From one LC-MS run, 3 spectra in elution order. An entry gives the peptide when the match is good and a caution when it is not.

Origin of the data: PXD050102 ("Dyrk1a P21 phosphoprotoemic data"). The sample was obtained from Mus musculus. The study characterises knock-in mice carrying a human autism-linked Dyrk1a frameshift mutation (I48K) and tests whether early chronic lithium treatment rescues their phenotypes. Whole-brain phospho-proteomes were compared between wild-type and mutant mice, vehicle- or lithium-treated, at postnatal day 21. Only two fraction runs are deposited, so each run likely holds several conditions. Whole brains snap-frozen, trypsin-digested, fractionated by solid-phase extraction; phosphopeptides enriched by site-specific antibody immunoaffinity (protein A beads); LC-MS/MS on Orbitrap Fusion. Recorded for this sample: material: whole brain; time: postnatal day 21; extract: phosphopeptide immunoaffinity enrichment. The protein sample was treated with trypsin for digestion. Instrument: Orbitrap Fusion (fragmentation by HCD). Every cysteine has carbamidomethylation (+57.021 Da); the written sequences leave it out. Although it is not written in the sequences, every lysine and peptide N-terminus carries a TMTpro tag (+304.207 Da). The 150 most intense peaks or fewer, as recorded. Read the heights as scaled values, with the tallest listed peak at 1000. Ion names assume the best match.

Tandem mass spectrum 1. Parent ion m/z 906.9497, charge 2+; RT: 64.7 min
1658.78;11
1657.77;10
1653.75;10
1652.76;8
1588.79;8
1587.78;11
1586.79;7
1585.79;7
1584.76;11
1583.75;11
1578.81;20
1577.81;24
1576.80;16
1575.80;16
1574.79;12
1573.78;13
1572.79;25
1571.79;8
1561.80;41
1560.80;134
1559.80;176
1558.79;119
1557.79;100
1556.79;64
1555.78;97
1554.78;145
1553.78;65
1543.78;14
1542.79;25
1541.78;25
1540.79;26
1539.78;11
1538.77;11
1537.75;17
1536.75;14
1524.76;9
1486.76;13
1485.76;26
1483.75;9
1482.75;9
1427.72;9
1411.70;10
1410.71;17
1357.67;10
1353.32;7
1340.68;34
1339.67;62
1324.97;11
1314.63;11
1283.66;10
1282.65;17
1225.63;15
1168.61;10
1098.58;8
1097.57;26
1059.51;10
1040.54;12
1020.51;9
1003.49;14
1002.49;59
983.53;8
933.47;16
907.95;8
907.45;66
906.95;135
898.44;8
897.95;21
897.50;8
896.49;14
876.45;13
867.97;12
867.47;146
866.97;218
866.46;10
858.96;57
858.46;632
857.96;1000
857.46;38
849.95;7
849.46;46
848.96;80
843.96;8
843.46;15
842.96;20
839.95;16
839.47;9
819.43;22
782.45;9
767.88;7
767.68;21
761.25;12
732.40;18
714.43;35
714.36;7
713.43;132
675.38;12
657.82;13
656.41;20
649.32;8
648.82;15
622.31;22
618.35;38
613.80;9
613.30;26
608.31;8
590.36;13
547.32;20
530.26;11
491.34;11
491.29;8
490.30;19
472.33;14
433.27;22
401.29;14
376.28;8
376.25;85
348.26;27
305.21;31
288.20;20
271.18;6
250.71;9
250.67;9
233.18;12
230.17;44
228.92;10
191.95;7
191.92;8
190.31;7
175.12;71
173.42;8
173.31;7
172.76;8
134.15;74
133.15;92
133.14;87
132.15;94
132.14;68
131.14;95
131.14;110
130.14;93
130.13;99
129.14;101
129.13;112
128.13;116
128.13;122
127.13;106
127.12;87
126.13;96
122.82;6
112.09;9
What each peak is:
175.12  y1 +R
288.20  y2 +L
401.29  y3 +I
472.33  y4 +A
656.41  y6 +PS
713.43  y7 +G
376.25  b1 +A
433.27  b2 +G
490.30  b3 +G
547.32  b4 +G
618.35  b5 +A
675.38  b6 +G
732.40  b7 +G
819.43  b8 +S
876.45  b9 +G
933.47  b10 +G
271.18  y2-NH3
782.45  y8-H3PO4
839.47  y9-H3PO4
896.49  y10-H3PO4
983.53  y11-H3PO4
1040.54  y12-H3PO4
1097.57  y13-H3PO4
1168.61  y14-H3PO4
1225.63  y15-H3PO4
1282.65  y16-H3PO4
1339.67  y17-H3PO4
1002.49  b11-H3PO4
1059.51  b12-H3PO4
1314.63  b15-H3PO4
1427.72  b16-H3PO4
348.26  a1
590.36  a5
857.96  p-H3PO4++
897.95  p-H2O++
906.95  p++
112.09  imm. R-NH3
305.21  cleaved tag
126.13  tag reporter
127.12  tag reporter
127.13  tag reporter
128.13  tag reporter
128.13  tag reporter
129.13  tag reporter
129.14  tag reporter
130.13  tag reporter
130.14  tag reporter
131.14  tag reporter
131.14  tag reporter
132.14  tag reporter
132.15  tag reporter
133.14  tag reporter
133.15  tag reporter
134.15  tag reporter
714.43  y7 isotope
858.46  p-H3PO4++ isotope
858.96  p-H3PO4++ 2nd isotope
897.50  y10-H3PO4 isotope
898.44  p-H2O++ isotope
907.45  p++ isotope
907.95  p++ 2nd isotope
1003.49  b11-H3PO4 isotope
1098.58  y13-H3PO4 isotope
1283.66  y16-H3PO4 isotope
1340.68  y17-H3PO4 isotope
Suggested sequence: AGGGAGGSGGS(ph)GPSAILR, 0.99
Mods: phosphorylation on S11
Bond coverage: 16 of 17
Residues whose order the peaks leave open: P13-S14

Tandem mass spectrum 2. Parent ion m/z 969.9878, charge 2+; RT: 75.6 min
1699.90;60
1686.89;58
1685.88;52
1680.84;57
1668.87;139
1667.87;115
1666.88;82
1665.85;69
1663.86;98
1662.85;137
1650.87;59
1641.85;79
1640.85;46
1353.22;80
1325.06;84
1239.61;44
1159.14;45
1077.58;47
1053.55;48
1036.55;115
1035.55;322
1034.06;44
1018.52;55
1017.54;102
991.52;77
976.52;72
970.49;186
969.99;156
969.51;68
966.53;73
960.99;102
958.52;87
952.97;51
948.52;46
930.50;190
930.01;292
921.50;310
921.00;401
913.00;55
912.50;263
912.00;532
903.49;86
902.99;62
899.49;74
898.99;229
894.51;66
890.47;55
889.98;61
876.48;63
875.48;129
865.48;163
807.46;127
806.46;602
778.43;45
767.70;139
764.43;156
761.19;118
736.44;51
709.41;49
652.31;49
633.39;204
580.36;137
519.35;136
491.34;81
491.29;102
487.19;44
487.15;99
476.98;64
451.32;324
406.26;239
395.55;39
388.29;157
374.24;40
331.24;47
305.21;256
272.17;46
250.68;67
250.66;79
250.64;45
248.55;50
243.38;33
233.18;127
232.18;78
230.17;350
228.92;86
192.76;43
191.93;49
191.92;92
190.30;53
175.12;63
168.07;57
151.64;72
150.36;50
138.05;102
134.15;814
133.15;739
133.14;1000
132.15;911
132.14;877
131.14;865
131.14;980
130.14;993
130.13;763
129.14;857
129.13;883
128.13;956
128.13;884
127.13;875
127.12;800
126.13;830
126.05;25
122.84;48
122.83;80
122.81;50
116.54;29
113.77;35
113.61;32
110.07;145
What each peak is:
451.32  y1 +K
580.36  y2 +E
709.41  y3 +E
806.46  y4 +P
406.26  b1 +T
519.35  b2 +L
633.39  b3 +N
764.43  b4 +M
865.48  b5 +T
966.53  b6 +T
875.48  y5-H3PO4
976.52  y6-H3PO4
1077.58  y7-H3PO4
948.52  b6-H2O
1035.55  b7-H3PO4
736.44  a4
921.00  p-H3PO4++
960.99  p-H2O++
969.99  p++
305.21  cleaved tag
126.13  tag reporter
127.12  tag reporter
127.13  tag reporter
128.13  tag reporter
128.13  tag reporter
129.13  tag reporter
129.14  tag reporter
130.13  tag reporter
130.14  tag reporter
131.14  tag reporter
131.14  tag reporter
132.14  tag reporter
132.15  tag reporter
133.14  tag reporter
133.15  tag reporter
134.15  tag reporter
807.46  y4 isotope
876.48  y5-H3PO4 isotope
921.50  p-H3PO4++ isotope
970.49  p++ isotope
1036.55  b7-H3PO4 isotope
Suggested sequence: TLNMTTS(ph)PEEK, 0.99
Mods: phosphorylation on S7
Bond coverage: 10 of 10
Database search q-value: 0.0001
Residues whose order the peaks leave open: none

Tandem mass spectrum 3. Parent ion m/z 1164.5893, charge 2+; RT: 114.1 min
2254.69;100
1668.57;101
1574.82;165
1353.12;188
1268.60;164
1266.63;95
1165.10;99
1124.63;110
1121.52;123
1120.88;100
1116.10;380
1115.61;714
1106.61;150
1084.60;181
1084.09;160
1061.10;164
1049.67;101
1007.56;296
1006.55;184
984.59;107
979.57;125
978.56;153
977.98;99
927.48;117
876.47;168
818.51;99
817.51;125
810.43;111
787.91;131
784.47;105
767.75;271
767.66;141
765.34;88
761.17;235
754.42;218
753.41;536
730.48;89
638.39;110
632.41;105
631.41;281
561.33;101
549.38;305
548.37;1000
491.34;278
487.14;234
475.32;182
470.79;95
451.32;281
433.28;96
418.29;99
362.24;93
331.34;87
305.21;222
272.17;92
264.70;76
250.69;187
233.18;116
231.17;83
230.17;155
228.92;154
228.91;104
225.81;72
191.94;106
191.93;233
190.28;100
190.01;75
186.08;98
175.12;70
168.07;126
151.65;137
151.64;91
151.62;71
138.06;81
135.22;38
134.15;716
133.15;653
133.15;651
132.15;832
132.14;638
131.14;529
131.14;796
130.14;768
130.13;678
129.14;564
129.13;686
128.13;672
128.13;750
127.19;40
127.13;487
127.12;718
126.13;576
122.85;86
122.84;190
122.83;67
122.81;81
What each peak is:
175.12  y1 +R
272.17  y2 +P
784.47  y8
984.59  y10 +TV
433.28  b1 +Q
561.33  b2 +Q
876.47  b5 +LSD
1115.61  p-H3PO4++
305.21  cleaved tag
126.13  tag reporter
127.12  tag reporter
127.13  tag reporter
128.13  tag reporter
128.13  tag reporter
129.13  tag reporter
129.14  tag reporter
130.13  tag reporter
130.14  tag reporter
131.14  tag reporter
131.14  tag reporter
132.14  tag reporter
132.15  tag reporter
133.15  tag reporter
133.15  tag reporter
134.15  tag reporter
1116.10  p-H3PO4++ isotope
Suggested sequence: QQLSDS(ph)VSDTVALSAAVPR, 0.45 or QQLSDSVS(ph)DTVALSAAVPR, 0.40
Same sequence; the site is what is uncertain.